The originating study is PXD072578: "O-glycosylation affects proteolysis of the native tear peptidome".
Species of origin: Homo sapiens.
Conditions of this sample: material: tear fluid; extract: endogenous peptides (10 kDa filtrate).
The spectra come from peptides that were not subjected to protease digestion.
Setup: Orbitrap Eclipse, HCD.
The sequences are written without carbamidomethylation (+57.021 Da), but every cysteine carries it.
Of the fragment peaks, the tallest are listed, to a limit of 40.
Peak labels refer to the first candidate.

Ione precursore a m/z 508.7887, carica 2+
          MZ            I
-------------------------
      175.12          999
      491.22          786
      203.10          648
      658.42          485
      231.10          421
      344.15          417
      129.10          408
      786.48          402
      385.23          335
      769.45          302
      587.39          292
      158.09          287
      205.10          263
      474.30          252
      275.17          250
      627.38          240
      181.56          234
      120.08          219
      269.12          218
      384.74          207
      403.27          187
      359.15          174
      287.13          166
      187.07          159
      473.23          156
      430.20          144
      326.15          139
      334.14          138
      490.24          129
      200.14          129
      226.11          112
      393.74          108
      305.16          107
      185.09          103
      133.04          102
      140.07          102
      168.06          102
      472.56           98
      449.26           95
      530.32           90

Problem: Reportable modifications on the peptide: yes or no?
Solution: Modifications to report: none.

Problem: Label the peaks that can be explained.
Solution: 275.17 -> y3; 403.27 -> y4; 474.30 -> y5; 587.39 -> y6; 658.42 -> y7; 786.48 -> y8; 393.74 -> y8(2+); 231.10 -> b2; 359.15 -> b3; 430.20 -> b4; 129.10 -> y1-H2O; 769.45 -> y8-NH3; 385.23 -> y8-NH3(2+); 449.26 -> y9-H2O(2+); 203.10 -> a2; 200.14 -> internal AK

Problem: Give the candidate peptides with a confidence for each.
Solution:
#1 TEQALAKAGK (confidence 99%)

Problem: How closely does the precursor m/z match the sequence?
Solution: Since the calculated m/z is 508.7904, the error works out to -3.3 ppm.

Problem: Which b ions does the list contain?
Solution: b2, b3 and b4.

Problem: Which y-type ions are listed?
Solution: y3, y4, y5, y6, y7 and y8.

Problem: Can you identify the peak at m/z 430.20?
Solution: m/z 430.20 is assigned as b4, that is, the first 4 residues (TEQA), charge 1+.